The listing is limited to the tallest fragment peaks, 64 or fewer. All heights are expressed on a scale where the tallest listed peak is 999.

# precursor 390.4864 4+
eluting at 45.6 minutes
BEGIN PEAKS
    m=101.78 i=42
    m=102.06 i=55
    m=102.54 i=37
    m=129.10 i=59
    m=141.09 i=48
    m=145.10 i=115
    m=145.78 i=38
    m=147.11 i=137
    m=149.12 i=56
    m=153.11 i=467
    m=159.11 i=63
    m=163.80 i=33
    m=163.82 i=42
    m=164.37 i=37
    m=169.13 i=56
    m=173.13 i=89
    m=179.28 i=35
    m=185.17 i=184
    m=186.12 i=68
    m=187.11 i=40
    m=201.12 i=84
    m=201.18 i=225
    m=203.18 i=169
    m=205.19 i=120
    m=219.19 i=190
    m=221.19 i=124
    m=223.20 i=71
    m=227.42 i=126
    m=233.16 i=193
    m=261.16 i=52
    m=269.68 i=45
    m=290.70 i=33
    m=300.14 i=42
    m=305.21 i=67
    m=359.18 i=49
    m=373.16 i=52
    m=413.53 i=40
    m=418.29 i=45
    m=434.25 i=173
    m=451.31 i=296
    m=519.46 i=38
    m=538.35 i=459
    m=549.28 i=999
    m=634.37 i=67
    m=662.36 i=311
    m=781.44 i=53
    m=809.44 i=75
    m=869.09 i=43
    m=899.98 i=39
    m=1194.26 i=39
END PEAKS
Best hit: [iTRAQ8plex]-EDLFIVSK[iTRAQ8plex] (very high)
Formula: C58[13C]14H119N15[15N]2O20
Theoretical neutral mass: 1557.9228 Da
Bond coverage: 6 of 7
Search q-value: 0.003
Observed mass: 1557.916 Da
Marked peaks:
451.31 y_1
538.35 y_2
269.68 y_2++
434.25 b_1
549.28 b_2
662.36 b_3
809.44 b_4
261.16 y_2-NH3++
634.37 a_3
781.44 a_4
159.11 int(VS-CO)
187.11 int(VS)
102.06 immonium E
305.21 cleaved tag

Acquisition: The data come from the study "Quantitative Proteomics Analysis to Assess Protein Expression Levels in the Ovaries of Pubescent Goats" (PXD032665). organism=Capra hircus. Sample conditions: strain: Anhui white goat; material: ovary; itraq mix: prepubertal and pubertal ovaries. Proteolysis was carried out with trypsin. Acquisition was done on Q Exactive HF.